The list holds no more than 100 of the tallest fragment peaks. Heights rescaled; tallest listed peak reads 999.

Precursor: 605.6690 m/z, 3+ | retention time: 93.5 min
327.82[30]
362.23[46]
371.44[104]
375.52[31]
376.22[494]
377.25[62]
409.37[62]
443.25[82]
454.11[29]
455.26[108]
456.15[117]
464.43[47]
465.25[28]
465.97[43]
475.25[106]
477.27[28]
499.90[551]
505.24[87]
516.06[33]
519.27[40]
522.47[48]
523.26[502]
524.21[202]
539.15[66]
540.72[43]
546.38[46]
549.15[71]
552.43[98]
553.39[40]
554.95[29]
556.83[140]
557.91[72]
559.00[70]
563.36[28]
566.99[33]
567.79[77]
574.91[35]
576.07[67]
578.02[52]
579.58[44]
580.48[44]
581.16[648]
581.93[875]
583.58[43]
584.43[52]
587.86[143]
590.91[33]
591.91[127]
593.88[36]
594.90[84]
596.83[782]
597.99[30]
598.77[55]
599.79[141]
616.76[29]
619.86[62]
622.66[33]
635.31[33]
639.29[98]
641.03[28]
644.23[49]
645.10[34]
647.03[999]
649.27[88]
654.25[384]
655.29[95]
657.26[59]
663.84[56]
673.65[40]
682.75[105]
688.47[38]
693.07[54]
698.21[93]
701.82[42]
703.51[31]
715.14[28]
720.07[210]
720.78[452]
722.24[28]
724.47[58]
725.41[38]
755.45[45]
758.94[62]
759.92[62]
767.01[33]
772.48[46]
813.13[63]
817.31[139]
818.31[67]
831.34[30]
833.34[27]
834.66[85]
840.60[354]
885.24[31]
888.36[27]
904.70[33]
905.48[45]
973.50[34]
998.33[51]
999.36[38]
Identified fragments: y1 +K[TMT6plex] at 376.22; y2 +F at 523.26; y3 +M at 654.25; y4 +Y at 817.31; b2 +[TMT6plex]-EP at 456.15; b6(2+) at 443.25; b7(2+) +L at 499.90; b8(2+) +Y at 581.16; b9(2+) +M at 647.03; b10(2+) +F at 720.78; y2-H2O at 505.24; parent-H2O(3+) at 599.79; y1 iso1 at 377.25; y2 iso1 at 524.21; y3 iso1 at 655.29; y4 iso1 at 818.31
Best candidate: [TMT6plex]-EPAPFNLYMFK[TMT6plex]
Conf.: 0.99
Monoisotopic mass: 1813.9843 Da
Explained intensity: 44%
Bond coverage: 6 of 10
Taxon: Mus musculus
Order not shown by the fragments: E1-P2, A3-N6

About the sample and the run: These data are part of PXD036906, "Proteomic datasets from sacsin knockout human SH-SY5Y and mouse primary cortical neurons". The sample was prepared from Mus musculus. Enzyme: trypsin. How were the ions fragmented? By CID. Low-resolution MS/MS; allow 0.5 m/z on fragment masses.